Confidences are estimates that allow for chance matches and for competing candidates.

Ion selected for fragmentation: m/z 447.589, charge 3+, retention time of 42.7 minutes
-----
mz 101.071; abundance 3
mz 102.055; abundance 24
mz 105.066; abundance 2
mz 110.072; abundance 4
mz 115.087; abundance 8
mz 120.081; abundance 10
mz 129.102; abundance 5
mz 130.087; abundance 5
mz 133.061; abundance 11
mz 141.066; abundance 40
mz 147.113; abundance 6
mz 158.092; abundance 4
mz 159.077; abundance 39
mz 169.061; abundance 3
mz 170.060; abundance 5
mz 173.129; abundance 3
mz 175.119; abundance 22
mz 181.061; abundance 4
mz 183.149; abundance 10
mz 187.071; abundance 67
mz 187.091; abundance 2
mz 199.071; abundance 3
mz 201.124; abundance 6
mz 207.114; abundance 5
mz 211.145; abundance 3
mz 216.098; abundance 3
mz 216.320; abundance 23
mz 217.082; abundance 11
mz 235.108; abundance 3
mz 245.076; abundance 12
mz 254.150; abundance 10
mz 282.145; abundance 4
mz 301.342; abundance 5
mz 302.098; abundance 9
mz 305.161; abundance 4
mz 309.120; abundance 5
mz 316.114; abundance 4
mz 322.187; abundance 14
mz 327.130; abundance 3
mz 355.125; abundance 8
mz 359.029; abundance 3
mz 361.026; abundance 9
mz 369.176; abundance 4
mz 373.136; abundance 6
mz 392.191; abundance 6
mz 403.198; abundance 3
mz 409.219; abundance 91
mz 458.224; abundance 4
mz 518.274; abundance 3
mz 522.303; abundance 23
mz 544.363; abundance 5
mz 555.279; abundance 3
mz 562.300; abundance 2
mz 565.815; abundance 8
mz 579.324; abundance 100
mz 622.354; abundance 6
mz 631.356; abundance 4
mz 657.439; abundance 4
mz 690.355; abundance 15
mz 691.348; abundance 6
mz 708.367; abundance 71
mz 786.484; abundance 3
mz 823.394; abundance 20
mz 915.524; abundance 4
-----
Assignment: PLSQEELQRIK
Probability: 90%
PTMs: none; Chemical formula: C58H101N17O19; Precursor neutral mass: 1339.745 Da; Order not shown by the fragments: Q8-I10
Ion assignments: 101.07 = Imm-Q, 102.06 = Imm-E, 129.10 = y1-H2O, 130.09 = y1-NH3, 147.11 = y1, 183.15 = a2, 211.15 = b2, 522.30 = y8++, 544.36 = y4, 555.28 = b5, 565.82 = y9++, 622.35 = y10++, 657.44 = y5, 786.48 = y6, 915.52 = y7

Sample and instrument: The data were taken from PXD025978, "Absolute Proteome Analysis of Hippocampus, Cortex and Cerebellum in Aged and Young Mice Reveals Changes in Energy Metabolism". This sample is of Mus musculus origin. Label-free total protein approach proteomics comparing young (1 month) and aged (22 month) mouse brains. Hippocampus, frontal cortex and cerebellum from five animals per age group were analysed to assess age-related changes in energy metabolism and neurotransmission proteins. Conditions of this sample: strain: C57BL/10J; extract: SDS lysate, MED FASP LysC and trypsin digest. The digest was prepared with trypsin. Spectra were acquired by HCD fragmentation; the instrument was Q Exactive HF.